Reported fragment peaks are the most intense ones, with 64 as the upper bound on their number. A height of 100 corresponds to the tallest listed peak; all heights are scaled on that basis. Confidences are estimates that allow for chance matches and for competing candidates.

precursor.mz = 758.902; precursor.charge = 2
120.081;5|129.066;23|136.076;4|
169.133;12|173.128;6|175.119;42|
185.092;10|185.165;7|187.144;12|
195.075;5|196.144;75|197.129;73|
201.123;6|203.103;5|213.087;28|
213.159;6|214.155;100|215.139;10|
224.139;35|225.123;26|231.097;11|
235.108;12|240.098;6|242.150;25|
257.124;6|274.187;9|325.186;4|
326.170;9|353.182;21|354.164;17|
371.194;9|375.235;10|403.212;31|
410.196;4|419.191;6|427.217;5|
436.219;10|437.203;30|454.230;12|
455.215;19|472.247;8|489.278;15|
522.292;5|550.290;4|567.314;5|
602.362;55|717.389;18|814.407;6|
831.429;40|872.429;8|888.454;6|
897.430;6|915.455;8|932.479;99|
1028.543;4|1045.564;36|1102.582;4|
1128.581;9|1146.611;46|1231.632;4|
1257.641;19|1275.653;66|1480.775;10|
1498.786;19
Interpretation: QIETLTNDLNTVR (99%)
Mods: none
Molecular formula: C63H109N19O24
Bonds covered: 11 of 12
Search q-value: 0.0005
Neutral mass: 1515.789 Da
Assigned peaks: {"173.128": "int TV-CO", "175.119": "y1", "187.144": "int TL-CO", "197.129": "int TL-H2O", "201.123": "int TV", "203.103": "int ET-CO", "213.087": "int ET-H2O", "214.155": "a2", "215.139": "int TL", "224.139": "b2-H2O", "225.123": "b2-NH3", "231.097": "int ET", "242.150": "b2", "274.187": "y2", "353.182": "b3-H2O", "354.164": "b3-NH3", "371.194": "b3", "375.235": "y3", "454.230": "b4-H2O", "455.215": "b4-NH3", "489.278": "y4", "567.314": "b5-H2O", "602.362": "y5", "717.389": "y6", "814.407": "y7-NH3", "831.429": "y7", "897.430": "b8-H2O", "932.479": "y8", "1045.564": "y9", "1146.611": "y10", "1257.641": "y11-H2O", "1275.653": "y11"}

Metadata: Species listed for the study: Spodoptera frugiperda and Trichoplusia ni. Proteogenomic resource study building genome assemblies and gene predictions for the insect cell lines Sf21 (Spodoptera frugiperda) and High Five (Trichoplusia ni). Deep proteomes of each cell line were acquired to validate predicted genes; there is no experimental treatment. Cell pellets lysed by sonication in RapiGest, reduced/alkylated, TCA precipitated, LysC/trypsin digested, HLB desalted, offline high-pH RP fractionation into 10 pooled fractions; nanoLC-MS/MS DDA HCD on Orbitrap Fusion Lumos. Conditions of this sample: strain: Sf21; material: cells; extract: tryptic peptides, high pH reversed-phase prefractionated; method: MaxQuant Andromeda peak list, HCD FTMS. Proteolytic enzyme: trypsin. Fragments with a clear isotope pattern were recalculated as singly charged ions.